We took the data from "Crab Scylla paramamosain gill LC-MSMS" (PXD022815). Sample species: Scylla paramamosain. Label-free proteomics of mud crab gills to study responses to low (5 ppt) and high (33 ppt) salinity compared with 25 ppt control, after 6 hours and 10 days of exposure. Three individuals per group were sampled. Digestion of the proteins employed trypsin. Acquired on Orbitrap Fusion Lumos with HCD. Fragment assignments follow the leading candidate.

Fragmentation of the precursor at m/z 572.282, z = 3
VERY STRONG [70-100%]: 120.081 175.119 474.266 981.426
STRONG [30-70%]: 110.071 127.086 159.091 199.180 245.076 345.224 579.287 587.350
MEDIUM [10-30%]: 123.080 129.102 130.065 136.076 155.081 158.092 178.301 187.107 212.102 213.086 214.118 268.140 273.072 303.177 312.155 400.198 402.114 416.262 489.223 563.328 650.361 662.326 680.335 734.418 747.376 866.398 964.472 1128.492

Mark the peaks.
175.119 [y1+ +R] | 345.224 [y3+ +GL] | 474.266 [y4+ +E] | 587.350 [y5+ +I] | 734.418 [y6+ +F] | 964.472 [y8+ +DD] | 268.140 [b2+ +(pyro)-QR] | 579.287 [b5+ +PVD] | 680.335 [b6+ +T] | 866.398 [b8+ +AD] | 981.426 [b9+ +D] | 1128.492 [b10+ +F] | 158.092 [y1-NH3+] | 662.326 [b6-H2O+] | 312.155 [int(PVD)] | 120.081 [Imm-F]

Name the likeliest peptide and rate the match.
{"(pyro)-QRPVDTADDFIEGLR": "99%"}

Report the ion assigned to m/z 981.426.
m/z: 981.426 | Ion: b9+ | Description: the first 9 residues (QRPVDTADD), charge 1+